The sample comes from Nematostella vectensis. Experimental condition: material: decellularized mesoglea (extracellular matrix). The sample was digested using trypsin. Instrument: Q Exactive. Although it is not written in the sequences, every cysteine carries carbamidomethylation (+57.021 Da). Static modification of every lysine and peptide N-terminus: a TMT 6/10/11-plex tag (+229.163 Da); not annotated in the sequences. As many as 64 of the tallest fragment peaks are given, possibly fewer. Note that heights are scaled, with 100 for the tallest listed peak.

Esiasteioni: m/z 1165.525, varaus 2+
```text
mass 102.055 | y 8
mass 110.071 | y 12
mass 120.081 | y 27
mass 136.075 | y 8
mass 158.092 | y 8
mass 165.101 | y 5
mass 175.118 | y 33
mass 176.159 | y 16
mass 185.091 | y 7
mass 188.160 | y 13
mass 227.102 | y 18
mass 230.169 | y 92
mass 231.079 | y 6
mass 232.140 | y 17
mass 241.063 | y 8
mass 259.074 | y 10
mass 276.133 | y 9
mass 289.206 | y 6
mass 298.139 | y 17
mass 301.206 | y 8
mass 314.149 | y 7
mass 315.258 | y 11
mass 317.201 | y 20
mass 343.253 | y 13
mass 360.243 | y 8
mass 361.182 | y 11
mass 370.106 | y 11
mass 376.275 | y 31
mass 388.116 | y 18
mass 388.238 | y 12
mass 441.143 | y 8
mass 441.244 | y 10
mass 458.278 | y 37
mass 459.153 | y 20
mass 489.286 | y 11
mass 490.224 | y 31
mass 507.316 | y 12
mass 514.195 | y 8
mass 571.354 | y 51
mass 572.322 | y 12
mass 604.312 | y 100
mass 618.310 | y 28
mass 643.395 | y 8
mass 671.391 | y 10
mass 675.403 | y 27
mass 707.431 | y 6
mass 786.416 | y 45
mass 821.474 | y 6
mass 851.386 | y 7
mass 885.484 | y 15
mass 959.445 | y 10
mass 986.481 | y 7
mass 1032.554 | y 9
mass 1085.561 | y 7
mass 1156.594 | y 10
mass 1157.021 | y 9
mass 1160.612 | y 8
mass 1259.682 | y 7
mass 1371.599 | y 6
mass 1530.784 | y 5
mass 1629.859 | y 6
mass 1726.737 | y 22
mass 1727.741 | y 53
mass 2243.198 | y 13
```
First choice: SATDPEEYVEEFVDEEGR - 0.99
Mods: only the fixed ones | Monoisotopic mass: 2329.0437 Da | Share of listed intensity explained: 41% | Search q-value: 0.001 | Protein match: Uncharacterized protein (NEMVEDRAFT_v1g211304, A7SF37) | Organism: Nematostella vectensis | Precursor neutral mass: 2329.035 Da
Peak identities: 175.118 -> y1; 232.140 -> y2; 361.182 -> y3; 490.224 -> y4; 851.386 -> y7; 1371.599 -> y11; 1726.737 -> y14; 317.201 -> b1; 388.238 -> b2; 489.286 -> b3; 604.312 -> b4; 959.445 -> b7; 158.092 -> y1-NH3; 289.206 -> a1; 360.243 -> a2; 1157.021 -> parent-NH3(2+); 102.055 -> immonium E; 120.081 -> immonium F; 136.075 -> immonium Y; 230.169 -> cleaved tag